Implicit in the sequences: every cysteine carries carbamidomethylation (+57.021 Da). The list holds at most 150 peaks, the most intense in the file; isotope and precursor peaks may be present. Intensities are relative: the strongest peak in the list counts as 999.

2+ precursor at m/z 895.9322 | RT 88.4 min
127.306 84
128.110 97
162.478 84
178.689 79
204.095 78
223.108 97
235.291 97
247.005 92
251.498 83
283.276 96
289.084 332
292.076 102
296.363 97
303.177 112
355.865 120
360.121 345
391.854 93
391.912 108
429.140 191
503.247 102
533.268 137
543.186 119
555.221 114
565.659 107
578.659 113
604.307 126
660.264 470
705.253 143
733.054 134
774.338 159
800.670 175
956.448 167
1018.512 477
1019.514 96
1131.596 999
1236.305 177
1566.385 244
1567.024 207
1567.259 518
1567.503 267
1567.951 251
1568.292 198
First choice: [Acetyl]-MDASNVIAELTATEQR (probable)
Modifications: acetylation on the N-terminus | Elemental formula: C73H123N21O29S | Theoretical neutral mass: 1789.8516 Da | Precursor error: -1.0 ppm | Matched intensity: 43% | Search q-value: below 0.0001 | Source protein: Syntaxin-12, putative (G4LZ54) | Location: 1-16 | Species: Schistosoma mansoni | Stretches of unproven order: M1-D2, S4-V6, A8-T11, T13-E14, Q15-R16
Fragment annotation: [(303.177, "y2"), (533.268, "y4"), (604.307, "y5"), (1018.512, "y9"), (1131.596, "y10"), (289.084, "b2"), (360.121, "b3"), (660.264, "b6"), (429.140, "b4-H2O"), (543.186, "b5-H2O"), (1019.514, "y9 isotope")]

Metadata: Organism of origin: Schistosoma mansoni. The peptides come from proteins digested with trypsin. Acquisition instrument: Q Exactive HF.